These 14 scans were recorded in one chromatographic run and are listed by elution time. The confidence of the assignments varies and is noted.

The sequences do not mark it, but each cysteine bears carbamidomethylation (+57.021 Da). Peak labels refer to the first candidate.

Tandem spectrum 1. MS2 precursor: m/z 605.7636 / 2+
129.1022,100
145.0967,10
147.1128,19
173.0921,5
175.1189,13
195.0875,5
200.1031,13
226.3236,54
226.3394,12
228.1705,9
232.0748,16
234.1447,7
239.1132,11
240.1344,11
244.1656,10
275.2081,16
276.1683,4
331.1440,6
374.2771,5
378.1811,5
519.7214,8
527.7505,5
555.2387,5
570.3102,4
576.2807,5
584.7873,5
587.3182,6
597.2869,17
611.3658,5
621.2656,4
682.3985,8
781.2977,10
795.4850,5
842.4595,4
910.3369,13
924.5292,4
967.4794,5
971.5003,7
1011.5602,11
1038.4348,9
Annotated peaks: y1 +K = 147.1128; y3 +CA = 378.1811; y6 +GAD = 621.2656; y7 +C = 781.2977; y8 +E = 910.3369; y9 +K = 1038.4348; y9^2 = 519.7214; y10^2 +A = 555.2387; b2 +TA = 173.0921; y1-H2O = 129.1022; a2 = 145.0967
Leading candidate: TAKECGADCAK [confident, 99%]
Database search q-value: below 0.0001 | Observed mass: 1209.513 Da

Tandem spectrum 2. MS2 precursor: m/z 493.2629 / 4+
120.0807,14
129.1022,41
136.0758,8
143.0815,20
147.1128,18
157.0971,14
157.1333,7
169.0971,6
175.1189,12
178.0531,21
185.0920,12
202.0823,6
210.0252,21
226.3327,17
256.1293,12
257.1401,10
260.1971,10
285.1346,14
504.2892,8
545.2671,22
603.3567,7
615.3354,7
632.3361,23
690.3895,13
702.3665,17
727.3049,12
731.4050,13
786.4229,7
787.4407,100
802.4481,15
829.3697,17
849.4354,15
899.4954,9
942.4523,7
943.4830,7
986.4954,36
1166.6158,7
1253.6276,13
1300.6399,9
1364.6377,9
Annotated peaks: y1 +R = 175.1189; y4 +SNK = 504.2892; y5 +V = 603.3567; y6 +S = 690.3895; y7 +P = 787.4407; b2 +AA = 143.0815
Leading candidate: AASGTKEDPNLVPSVSNKR [fairly confident, 90%]
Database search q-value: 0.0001 | Observed mass: 1969.022 Da

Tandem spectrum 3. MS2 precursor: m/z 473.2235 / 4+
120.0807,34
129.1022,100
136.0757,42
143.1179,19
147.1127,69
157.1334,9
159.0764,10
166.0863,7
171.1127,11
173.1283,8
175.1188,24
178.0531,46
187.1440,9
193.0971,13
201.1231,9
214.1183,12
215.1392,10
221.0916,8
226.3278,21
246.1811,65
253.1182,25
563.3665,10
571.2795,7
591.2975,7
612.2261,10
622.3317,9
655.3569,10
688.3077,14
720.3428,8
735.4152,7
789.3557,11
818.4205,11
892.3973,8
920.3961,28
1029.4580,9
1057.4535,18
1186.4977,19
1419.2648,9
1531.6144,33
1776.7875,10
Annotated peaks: y1 +K = 147.1127; y2 +V = 246.1811; y5 +TED = 591.2975; y6 +E = 720.3428; y15 = 1776.7875; b2 +LG = 171.1127; y1-H2O = 129.1022; y10-H2O = 1186.4977; a2 = 143.1179
Leading candidate: LGLMRDDTMHETEDVK [fairly confident, 90%]
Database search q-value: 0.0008 | Observed mass: 1888.865 Da

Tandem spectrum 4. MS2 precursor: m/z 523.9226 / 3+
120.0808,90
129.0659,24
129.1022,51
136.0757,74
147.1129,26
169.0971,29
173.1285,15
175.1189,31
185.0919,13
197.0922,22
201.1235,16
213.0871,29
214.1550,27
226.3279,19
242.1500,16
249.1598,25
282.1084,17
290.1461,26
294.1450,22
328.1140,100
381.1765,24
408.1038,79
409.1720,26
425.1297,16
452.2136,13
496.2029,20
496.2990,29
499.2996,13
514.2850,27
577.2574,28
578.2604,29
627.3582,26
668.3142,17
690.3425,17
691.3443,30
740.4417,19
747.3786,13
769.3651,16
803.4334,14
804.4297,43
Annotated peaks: y1 +K = 147.1129; y6 = 747.3786; b2 +GA = 129.0659; y1-H2O = 129.1022; imm. F = 120.0808; imm. Y = 136.0757
Leading candidate: GAESITTYTFNTHK [tentative, 60%]
Observed mass: 1568.746 Da

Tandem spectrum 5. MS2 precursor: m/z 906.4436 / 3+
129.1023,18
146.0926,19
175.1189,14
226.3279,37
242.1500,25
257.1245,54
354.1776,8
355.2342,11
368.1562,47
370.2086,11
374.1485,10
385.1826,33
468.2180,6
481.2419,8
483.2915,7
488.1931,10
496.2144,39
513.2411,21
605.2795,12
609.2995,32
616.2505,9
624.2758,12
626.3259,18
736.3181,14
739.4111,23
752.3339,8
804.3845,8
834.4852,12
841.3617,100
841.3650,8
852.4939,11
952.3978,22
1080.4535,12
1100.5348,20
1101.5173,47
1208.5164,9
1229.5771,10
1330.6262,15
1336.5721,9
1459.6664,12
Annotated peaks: y3 +HMS = 374.1485; y4 +N = 488.1931; y5 +Q = 616.2505; y7 +PQ = 841.3617; b2 +QQ = 257.1245; b3 +Q = 385.1826; b4 +Q = 513.2411; b5 +L = 626.3259; b6 +L = 739.4111; b7 +I = 852.4939; y8-NH3 = 952.3978; y9-NH3 = 1080.4535; y10-NH3 = 1208.5164; y11-NH3 = 1336.5721; b3-NH3 = 368.1562; b4-NH3 = 496.2144; b5-NH3 = 609.2995; b7-H2O = 834.4852; QL internal = 242.1500; QQP internal = 354.1776; QLL internal = 355.2342; QQL internal = 370.2086; PQQN internal = 468.2180; QQLL internal = 483.2915; PQQNH internal = 605.2795; PQQNHM internal = 736.3181
Leading candidate: QQQQLLIQQQQQQQQPQQNHMS [fairly confident, 90%]
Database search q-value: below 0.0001 | Observed mass: 2716.309 Da

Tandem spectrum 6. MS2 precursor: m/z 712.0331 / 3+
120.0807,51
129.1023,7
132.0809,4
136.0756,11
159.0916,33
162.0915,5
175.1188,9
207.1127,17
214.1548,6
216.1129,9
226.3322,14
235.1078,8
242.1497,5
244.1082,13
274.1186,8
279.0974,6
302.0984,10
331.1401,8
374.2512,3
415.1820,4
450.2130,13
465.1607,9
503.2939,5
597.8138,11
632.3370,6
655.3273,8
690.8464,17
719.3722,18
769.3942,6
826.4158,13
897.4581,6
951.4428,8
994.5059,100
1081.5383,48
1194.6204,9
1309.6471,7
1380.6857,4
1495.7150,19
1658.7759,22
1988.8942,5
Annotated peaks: y6 = 719.3722; b2 +QL = 242.1497; b18^2 = 994.5059; y1-H2O = 129.1023; a2 = 214.1548; STEP internal = 415.1820; imm. Y = 136.0756
Leading candidate: QLIVGVNKMDSTEPPYSQK [tentative, 60%]
Observed mass: 2133.077 Da

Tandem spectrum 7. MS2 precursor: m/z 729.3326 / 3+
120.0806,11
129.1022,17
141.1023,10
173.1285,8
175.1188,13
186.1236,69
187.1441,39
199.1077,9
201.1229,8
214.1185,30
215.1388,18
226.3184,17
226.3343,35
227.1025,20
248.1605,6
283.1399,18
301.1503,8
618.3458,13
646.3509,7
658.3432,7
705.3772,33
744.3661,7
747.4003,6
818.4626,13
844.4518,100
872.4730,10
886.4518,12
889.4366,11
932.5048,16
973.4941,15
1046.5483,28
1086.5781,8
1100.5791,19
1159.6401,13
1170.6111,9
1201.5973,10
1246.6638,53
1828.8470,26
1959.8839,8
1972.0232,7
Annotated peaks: y1 +R = 175.1188; y12^2 = 744.3661; y15 +PED = 1828.8470; y16 +M = 1959.8839; b2 +PE = 227.1025; a2 = 199.1077
Leading candidate: PEMPEDMEQEEVNIPSRR [tentative, 60%]
Observed mass: 2184.976 Da
Likely co-fragmented peptide: TLTGKEIEIDIEPTDKVER [z=3] - b2 = 215.1388; y5 = 646.3509; y6 = 747.4003; y7 = 844.4518; b8 = 872.4730; y8 = 973.4941; y9 = 1086.5781; b10 = 1100.5791; y10 = 1201.5973; y17 = 1972.0232

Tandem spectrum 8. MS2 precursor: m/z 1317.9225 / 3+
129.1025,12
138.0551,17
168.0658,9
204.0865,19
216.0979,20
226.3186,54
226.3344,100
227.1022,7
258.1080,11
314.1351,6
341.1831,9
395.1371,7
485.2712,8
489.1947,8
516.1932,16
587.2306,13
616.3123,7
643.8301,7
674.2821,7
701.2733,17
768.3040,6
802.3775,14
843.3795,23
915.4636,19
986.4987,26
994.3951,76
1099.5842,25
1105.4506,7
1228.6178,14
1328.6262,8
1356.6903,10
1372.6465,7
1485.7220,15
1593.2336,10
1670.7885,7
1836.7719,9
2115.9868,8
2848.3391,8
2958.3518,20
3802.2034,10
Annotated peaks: y8 = 768.3040; y10 +PE = 994.3951; y18 = 1836.7719; b5 = 485.2712; b6 +M = 616.3123; b8 +GE = 802.3775; b9 +L = 915.4636; b10 +A = 986.4987; b11 +L = 1099.5842; b12 +E = 1228.6178; b14 +GA = 1356.6903; b15 +E = 1485.7220; b17 +GQ = 1670.7885; b22 = 2115.9868; b27^2 = 1328.6262; b30 +SSQ = 2958.3518; SQ internal = 216.0979; PE internal = 227.1022; EGA internal = 258.1080; TPD internal = 314.1351; PDK internal = 341.1831; PESSD internal = 516.1932; PESSDA internal = 587.2306
Leading candidate: KLAGDMGELALEGAEGQAEGSTPDKEASSQPESSDANTSS [fairly confident, 90%]
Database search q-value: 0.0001 | Observed mass: 3950.746 Da

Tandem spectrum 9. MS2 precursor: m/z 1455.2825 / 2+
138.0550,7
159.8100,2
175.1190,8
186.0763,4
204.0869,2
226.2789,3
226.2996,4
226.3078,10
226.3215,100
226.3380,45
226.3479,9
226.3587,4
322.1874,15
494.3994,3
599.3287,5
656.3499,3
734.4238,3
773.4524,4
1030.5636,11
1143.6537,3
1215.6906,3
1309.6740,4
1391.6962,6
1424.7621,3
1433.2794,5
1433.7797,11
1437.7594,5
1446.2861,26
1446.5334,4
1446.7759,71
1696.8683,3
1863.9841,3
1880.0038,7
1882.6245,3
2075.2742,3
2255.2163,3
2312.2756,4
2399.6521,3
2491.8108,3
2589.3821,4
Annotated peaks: y1 +R = 175.1190; y2 +F = 322.1874; y6 = 734.4238; y9 +PAQ = 1030.5636; y10 +L = 1143.6537; b5 = 599.3287; b6 +G = 656.3499; b19 = 1880.0038; prec-H2O^2 = 1446.2861; prec-NH3^2 = 1446.7759
Leading candidate: QTVNRGPGLGSTQGQTIALPAQGLIEFR [fairly confident, 90%]
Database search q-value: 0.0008 | Observed mass: 2908.550 Da

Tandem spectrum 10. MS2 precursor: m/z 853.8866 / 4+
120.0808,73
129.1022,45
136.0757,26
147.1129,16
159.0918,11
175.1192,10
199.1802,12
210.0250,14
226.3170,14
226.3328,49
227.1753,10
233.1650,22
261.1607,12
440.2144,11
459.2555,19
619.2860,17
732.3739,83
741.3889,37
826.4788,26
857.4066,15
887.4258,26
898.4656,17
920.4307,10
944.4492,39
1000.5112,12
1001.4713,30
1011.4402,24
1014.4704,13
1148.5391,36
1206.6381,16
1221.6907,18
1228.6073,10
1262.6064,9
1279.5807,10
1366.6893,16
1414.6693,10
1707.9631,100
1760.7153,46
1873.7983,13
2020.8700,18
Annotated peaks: y1 +K = 147.1129; y5 = 459.2555; y6 +C = 619.2860; y7 +I = 732.3739; y9 +PD = 944.4492; y10 +G = 1001.4713; y11 +F = 1148.5391; y12 +M = 1279.5807; b2 +LF = 261.1607; b18 = 2020.8700; y1-H2O = 129.1022; a2 = 233.1650; PGGLD internal = 440.2144; imm. F = 120.0808; imm. Y = 136.0757
Leading candidate: LFPGGLDQKDM(ox)HGDSEYNIMFGPDICGPGTK [fairly confident, 85%]
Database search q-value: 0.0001 | Observed mass: 3411.517 Da

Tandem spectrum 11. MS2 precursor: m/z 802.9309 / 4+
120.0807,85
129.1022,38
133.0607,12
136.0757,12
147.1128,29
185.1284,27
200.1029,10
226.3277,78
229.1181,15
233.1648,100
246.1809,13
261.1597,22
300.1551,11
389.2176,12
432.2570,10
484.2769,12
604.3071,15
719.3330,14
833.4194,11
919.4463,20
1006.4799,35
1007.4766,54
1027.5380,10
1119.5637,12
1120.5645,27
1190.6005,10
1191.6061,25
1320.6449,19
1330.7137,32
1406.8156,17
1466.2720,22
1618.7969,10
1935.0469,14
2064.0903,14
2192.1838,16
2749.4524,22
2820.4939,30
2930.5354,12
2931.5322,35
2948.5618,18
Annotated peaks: y1 +K = 147.1128; y2 +V = 246.1809; y12 = 1406.8156; y16 = 1935.0469; y17 +E = 2064.0903; y18 +K = 2192.1838; y23 = 2749.4524; y24 +A = 2820.4939; y25 +Q = 2948.5618; b2 +FI = 261.1597; b3 +Q = 389.2176; y1-H2O = 129.1022; y25-H2O = 2930.5354; y25-NH3 = 2931.5322; y25-NH3^2 = 1466.2720; a2 = 233.1648; QA internal = 200.1029; DL internal = 229.1181; imm. F = 120.0807; imm. Y = 136.0757
Leading candidate: FIQASEDLLKEHYIDLKDRPFFSGLVK [fairly confident, 90%]
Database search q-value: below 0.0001 | Observed mass: 3207.694 Da
Likely co-fragmented peptide: LAVEALSSLDGDLSGR [z=2] - b2 = 185.1284; y4 = 432.2570; b5 = 484.2769; y6 = 604.3071; y7 = 719.3330; y9 = 919.4463; y10 = 1006.4799; y11 = 1119.5637; y12 = 1190.6005

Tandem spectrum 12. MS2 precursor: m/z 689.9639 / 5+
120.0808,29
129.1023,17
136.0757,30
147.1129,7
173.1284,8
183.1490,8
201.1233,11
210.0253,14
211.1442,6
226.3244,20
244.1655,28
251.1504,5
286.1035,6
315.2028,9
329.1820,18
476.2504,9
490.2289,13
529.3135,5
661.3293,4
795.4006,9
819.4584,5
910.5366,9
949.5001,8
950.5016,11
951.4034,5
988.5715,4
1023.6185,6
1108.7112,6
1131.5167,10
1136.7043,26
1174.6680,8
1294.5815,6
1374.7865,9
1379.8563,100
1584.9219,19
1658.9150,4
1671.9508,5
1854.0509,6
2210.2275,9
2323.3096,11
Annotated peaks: y1 +K = 147.1129; y8 = 988.5715; y10 +SV = 1174.6680; y12 +TV = 1374.7865; y14 +PL = 1584.9219; y15 +S = 1671.9508; b2 +LH = 251.1504; b7 = 795.4006; y1-H2O = 129.1023; LQS internal = 329.1820; imm. F = 120.0808; imm. Y = 136.0757
Leading candidate: LHLQSTDYGNFLANEASPLTVSVIDDKLKEK [fairly confident, 90%]
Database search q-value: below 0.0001 | Observed mass: 3444.783 Da

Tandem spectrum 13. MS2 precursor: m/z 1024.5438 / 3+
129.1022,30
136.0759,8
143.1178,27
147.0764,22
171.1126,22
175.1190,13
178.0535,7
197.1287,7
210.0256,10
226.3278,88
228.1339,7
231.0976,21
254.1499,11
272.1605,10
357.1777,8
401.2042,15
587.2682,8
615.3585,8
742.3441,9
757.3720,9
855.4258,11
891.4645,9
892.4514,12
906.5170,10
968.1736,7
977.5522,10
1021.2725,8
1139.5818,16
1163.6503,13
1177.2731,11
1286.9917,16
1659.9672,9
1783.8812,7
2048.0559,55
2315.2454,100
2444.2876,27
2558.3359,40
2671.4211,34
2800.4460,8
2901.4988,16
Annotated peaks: y1 +R = 175.1190; y6 = 615.3585; y8 +YK = 906.5170; y9 +A = 977.5522; y11 +SV = 1163.6503; y15 = 1659.9672; y21 = 2315.2454; y22 +E = 2444.2876; y23 +N = 2558.3359; y24 +L = 2671.4211; y25 +E = 2800.4460; y26 +T = 2901.4988; b2 +AV = 171.1126; b3 +T = 272.1605; b4 +E = 401.2042; b7 +LNE = 757.3720; b3-H2O = 254.1499; a2 = 143.1178; LN internal = 228.1339; TE internal = 231.0976; ELN internal = 357.1777; imm. Y = 136.0759
Leading candidate: AVTELNEPLSNEDRNLLSVAYKNVVGAR [fairly confident, 90%]
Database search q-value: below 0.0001 | Observed mass: 3070.610 Da

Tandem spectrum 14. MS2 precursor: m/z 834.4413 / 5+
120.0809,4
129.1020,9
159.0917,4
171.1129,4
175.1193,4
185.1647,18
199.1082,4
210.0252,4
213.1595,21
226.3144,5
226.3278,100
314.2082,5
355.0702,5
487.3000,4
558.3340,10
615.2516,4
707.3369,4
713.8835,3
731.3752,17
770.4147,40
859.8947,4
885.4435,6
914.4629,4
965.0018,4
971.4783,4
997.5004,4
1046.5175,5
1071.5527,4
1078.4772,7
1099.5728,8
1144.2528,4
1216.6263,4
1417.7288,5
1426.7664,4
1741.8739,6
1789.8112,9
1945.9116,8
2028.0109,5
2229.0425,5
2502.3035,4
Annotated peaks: y4 = 487.3000; y5 +A = 558.3340; y7 +PD = 770.4147; y8 +D = 885.4435; y10 +LT = 1099.5728; b2 +VL = 213.1595; b3 +T = 314.2082; y1-H2O = 129.1020; a2 = 185.1647; imm. W = 159.0917
Leading candidate: VLTPTQVMNRPSSISWDGLDPGKLYTLVLTDPDAPSRK [tentative, 60%]
Observed mass: 4167.170 Da

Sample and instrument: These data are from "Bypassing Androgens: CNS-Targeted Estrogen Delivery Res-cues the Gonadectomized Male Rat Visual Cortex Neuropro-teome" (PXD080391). The sample comes from Rattus norvegicus. Sample details: strain: Brown Norway; material: visual cortex. The peptides come from proteins digested with trypsin. Data were collected on Orbitrap Exploris 480.